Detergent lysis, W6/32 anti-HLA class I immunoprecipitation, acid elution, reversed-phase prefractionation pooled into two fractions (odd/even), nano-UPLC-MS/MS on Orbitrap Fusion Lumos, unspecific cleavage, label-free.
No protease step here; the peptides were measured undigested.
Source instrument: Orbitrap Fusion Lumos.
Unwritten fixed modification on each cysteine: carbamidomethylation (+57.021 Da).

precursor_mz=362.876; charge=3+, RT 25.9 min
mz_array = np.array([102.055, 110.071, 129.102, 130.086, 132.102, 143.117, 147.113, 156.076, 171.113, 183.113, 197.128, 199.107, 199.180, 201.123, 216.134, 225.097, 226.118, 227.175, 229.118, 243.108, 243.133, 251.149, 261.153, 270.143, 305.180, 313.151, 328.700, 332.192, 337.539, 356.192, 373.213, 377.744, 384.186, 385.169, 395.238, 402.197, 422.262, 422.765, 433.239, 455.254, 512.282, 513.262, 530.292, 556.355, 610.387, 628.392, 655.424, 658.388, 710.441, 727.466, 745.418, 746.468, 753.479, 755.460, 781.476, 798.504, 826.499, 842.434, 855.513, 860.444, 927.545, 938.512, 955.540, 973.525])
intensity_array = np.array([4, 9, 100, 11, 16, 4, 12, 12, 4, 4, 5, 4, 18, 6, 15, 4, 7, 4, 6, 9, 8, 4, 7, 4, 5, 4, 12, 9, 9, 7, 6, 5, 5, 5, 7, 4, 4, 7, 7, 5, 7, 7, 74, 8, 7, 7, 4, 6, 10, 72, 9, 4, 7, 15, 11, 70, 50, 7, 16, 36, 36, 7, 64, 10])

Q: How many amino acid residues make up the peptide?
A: Its length is 10 residues.

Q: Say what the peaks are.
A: 129.102 is y1-H2O; 130.086 is y1-NH3; 147.113 is y1; 199.180 is a2; 227.175 is b2; 261.153 is y2; 270.143 is int. PTA; 332.192 is y3; 373.213 is y7(2+); 384.186 is int. PTAN; 433.239 is y4; 512.282 is y5-H2O; 513.262 is y5-NH3; 530.292 is y5; 658.388 is y6; 745.418 is y7; 842.434 is y8-H2O; 860.444 is y8; 973.525 is y9

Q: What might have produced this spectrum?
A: ILDSKPTANK, probability 99%

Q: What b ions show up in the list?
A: b2.